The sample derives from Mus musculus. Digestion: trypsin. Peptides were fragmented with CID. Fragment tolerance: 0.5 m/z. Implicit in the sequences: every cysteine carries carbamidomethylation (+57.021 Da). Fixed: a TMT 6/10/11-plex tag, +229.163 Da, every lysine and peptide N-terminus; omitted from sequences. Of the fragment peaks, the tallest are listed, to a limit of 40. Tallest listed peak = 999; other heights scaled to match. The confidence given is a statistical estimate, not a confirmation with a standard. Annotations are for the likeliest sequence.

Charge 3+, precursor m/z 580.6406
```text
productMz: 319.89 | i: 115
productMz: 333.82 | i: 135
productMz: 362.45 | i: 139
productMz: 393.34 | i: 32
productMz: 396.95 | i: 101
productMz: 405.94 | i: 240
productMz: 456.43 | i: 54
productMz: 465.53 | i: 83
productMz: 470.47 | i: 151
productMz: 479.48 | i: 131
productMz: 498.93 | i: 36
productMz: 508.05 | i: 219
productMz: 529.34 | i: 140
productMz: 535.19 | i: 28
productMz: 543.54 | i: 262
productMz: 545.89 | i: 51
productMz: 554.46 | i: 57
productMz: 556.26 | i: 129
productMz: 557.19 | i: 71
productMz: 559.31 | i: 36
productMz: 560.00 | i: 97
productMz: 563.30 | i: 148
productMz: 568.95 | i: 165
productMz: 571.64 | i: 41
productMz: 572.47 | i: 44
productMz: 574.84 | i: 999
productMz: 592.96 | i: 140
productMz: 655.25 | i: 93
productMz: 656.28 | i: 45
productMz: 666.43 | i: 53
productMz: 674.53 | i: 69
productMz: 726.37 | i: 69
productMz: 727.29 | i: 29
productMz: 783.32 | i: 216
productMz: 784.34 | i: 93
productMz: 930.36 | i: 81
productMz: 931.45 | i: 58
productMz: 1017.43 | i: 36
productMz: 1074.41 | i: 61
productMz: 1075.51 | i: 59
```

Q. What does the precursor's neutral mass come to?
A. The calculation (m/z − 1.00728) × 3 returns 1738.900 Da.

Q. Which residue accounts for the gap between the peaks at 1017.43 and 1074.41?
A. A residue mass of 57.02, that of glycine (G), matches the observed gap of 56.98.

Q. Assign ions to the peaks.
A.
b4++	333.82
b5++	362.45
b6++	405.94
y8++	465.53
b7++	479.48
b8++	508.05
b3 or y10-NH3++	529.34
b9++	543.54
y4	556.26
p-H2O+++	574.84
b10++	592.96
y5	655.25
y5 isotope	656.28
b4	666.43
b11++	674.53
y6	726.37
y6 isotope	727.29
y7 or b13++	783.32
y8	930.36
y8 isotope	931.45
y9	1017.43
y10	1074.41

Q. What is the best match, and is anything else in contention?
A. EIGHGSFGAVYFAR
Confidence: near certain, 99%
Next best: none

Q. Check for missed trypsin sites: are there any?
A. Zero missed sites.

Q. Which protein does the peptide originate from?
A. Serine/threonine-protein kinase TAO1 (Taok1, Q5F2E8), residues 33 to 46 (not unique: other genes encoding it, 1).

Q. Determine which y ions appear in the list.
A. y4, y5, y6, y8, y9 and y10.

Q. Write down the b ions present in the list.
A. b4, b5, b6, b7, b8, b9, b10 and b11.